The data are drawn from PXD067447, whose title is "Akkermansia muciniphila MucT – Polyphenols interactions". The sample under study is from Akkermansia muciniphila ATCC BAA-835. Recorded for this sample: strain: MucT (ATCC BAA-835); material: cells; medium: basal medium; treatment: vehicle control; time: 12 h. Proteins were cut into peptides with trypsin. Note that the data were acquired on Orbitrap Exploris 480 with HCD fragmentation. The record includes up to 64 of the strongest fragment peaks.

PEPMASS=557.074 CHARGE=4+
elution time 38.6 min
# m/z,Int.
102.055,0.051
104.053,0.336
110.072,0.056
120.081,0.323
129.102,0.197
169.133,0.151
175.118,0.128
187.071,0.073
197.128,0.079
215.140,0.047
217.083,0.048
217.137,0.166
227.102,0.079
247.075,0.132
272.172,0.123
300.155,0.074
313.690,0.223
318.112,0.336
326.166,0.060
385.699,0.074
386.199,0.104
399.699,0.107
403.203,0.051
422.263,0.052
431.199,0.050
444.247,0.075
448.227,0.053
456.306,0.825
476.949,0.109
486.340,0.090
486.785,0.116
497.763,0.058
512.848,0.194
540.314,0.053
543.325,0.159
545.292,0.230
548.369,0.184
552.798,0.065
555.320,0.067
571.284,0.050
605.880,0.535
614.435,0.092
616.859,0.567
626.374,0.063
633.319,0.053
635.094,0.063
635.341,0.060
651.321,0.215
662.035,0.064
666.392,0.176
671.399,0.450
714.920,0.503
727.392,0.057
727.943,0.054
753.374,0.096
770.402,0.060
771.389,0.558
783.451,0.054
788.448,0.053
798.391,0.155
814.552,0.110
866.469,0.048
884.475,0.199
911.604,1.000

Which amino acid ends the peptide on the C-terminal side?
R (arginine).

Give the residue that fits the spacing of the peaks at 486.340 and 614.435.
The gap amounts to 128.095; the matching residue is lysine (K) at residue mass 128.095.

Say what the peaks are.
y1+ +R 175.118 | y4+ +LVV 486.340 | y5+ +K 614.435 | y7+ +SL 814.552 | y8+ +P 911.604 | y8++ 456.306 | y9++ +L 512.848 | y10++ +A 548.369 | y11++ +D 605.880 | y12++ +M 671.399 | y13++ +I 727.943 | b2+ +SE 217.083 | b4+ +KV 444.247 | b5+ +T 545.292 | b7+ +PE 771.389 | b7++ 386.199 | b8+ +I 884.475 | y14-H2O++ 783.451 | b7-H2O+ 753.374 | b8-H2O+ 866.469 | int. DA 187.071 | int. PE 227.102 | int. MD 247.075 | int. DAL 300.155 | int. MDA 318.112 | int. IMDA 431.199 | imm(E) 102.055 | imm(M) 104.053

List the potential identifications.
SEKVTPEIMDALPSLKLVVR (probable, 90%)

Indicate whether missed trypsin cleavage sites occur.
Yes, 2; the enzyme did not cut after K3 and K16.

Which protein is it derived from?
D-3-phosphoglycerate dehydrogenase (Amuc_0705, B2UQ07), residues 50 to 69.

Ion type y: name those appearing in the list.
y1, y4, y5, y7, y8, y9, y10, y11, y12 and y13.

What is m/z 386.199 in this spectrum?
The identity of the m/z 386.199 peak is b7++: the first 7 residues (SEKVTPE), charge 2+.